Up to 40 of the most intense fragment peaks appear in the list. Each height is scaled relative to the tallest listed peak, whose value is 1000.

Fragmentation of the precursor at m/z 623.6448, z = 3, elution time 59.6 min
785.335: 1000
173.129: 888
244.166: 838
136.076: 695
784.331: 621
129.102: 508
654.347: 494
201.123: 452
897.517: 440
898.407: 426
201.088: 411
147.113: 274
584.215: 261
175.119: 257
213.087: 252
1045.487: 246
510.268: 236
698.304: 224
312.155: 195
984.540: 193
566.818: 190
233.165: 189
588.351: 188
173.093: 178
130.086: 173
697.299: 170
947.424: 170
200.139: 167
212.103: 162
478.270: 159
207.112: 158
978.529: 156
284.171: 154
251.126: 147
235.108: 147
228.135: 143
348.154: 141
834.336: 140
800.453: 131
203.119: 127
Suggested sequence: TVFMSSTMSPSLQLDPK
Certainty: highly likely, 90%
Other possibilities: none
PTMs: none
Calculated mass: 1867.9060 Da
Intensity explained: 36%
Neutral mass: 1867.913 Da
Order taken from the database: T1-V2, F3-M8, S11-D15
Interpreted peaks: 173.129 -> a_2; 244.166 -> y_2; 129.102 -> y_1-H2O; 654.347 -> int PSLQLD; 201.123 -> b_2; 897.517 -> y_8; 147.113 -> y_1; 984.540 -> y_9; 130.086 -> y_1-NH3; 800.453 -> y_7

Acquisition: Taxonomy: Maribacter sp. MAR_2009_72. Cleavage enzyme: trypsin. Fragmentation by HCD; spectra measured on Q Exactive HF.